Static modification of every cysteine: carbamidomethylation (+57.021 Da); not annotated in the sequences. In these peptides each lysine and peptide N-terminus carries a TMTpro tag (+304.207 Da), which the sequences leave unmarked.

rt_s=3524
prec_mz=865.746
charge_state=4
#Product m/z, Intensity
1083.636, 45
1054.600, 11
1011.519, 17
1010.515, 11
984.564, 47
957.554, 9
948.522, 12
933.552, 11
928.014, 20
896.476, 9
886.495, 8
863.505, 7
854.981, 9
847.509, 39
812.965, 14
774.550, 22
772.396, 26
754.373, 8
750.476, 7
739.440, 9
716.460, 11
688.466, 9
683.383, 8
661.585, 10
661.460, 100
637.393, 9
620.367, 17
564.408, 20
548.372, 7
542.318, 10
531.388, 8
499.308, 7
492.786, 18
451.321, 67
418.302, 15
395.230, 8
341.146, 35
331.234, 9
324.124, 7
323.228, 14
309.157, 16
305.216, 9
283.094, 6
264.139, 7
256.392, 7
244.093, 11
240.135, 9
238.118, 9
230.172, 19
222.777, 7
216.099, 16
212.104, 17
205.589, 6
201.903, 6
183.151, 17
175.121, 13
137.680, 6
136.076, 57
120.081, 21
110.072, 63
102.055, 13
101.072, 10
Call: IANLMHVPPSLFTEPNEISQYLPIK
How sure: fairly confident, 90%
Modifications: only the fixed ones | Monoisotopic mass: 3458.9133 Da | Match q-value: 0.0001 | Source protein: TIP41-like protein (Tiprl, Q8BH58) | Location: 221-245 | Precursor neutral mass: 3458.955 Da | Residues whose order the peaks leave open: A2-L4, P8-L11, T13-E14, P15-Y21
Marked peaks: {"y1": 451.321, "y2": 564.408, "y3": 661.460, "y3++": 331.234, "y4": 774.550, "b1": 418.302, "b4": 716.460, "b5": 847.509, "b6": 984.564, "b6++": 492.786, "b7": 1083.636, "b7++": 542.318, "b11++": 739.440, "b12++": 812.965, "b14++": 928.014, "b13-NH3++": 854.981, "internal-PN": 212.104, "internal-SQ": 216.099, "internal-NE": 244.093, "internal-EPN": 341.146, "internal-PPSL": 395.230, "immonium Q": 101.072, "immonium E": 102.055, "immonium H": 110.072, "immonium F": 120.081, "immonium Y": 136.076, "tag ion": 305.216}

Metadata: Sample from Mus musculus. Recorded for this sample: material: medial prefrontal cortex. Protease used: trypsin. The mass spectrometer was Orbitrap Fusion Lumos.